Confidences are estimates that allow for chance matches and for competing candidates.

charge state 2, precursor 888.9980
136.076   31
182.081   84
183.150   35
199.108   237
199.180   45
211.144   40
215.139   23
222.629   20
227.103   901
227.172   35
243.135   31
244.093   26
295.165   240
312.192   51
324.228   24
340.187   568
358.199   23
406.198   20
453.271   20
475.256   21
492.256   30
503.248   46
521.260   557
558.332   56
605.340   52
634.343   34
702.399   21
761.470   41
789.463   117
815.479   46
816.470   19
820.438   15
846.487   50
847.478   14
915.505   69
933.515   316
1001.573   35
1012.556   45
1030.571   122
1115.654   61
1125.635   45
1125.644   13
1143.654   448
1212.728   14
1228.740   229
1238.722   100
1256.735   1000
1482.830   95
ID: LLTNPLHGSPLLPELY [near certain, 99%]
Mods: none | Monoisotopic mass: 1775.9822 Da | Matched intensity: 93% | Specificity: one end was not made by the enzyme | Order taken from the database: T3-H7, P13-E14
Ion assignments: {"b12": 1256.735, "internal PE": 227.103, "internal LPE": 340.187, "y4": 521.260, "b11": 1143.654, "b9": 933.515, "y2": 295.165, "internal PE-CO": 199.108, "a12": 1228.740, "b10": 1030.571, "b7": 789.463, "b12-H2O": 1238.722, "b14": 1482.830, "y1": 182.081, "b9-H2O": 915.505, "a11": 1115.654, "b8": 846.487, "y4-H2O": 503.248, "b10-H2O": 1012.556, "a2": 199.180, "a7": 761.470, "internal PL": 211.144, "internal PL-CO": 183.150, "b2": 227.172, "y5": 634.343, "internal EL": 243.135, "imm Y": 136.076, "internal PLHGS": 492.256, "internal PLL": 324.228, "internal LT": 215.139, "y3-H2O": 406.198, "internal LLPE": 453.271, "b11-H2O": 1125.644}

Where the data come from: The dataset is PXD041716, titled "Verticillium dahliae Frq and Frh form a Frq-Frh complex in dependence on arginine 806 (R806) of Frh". This sample is of Verticillium dahliae JR2 origin. Experimental condition: strain: JR2; material: mycelium; medium: simulated xylem medium; time: 2 days; extract: GFP pull-down eluate. Proteins were digested with trypsin. Instrument: Q Exactive HF. Fragment peaks have been charge-reduced to 1+ wherever their charge could be determined.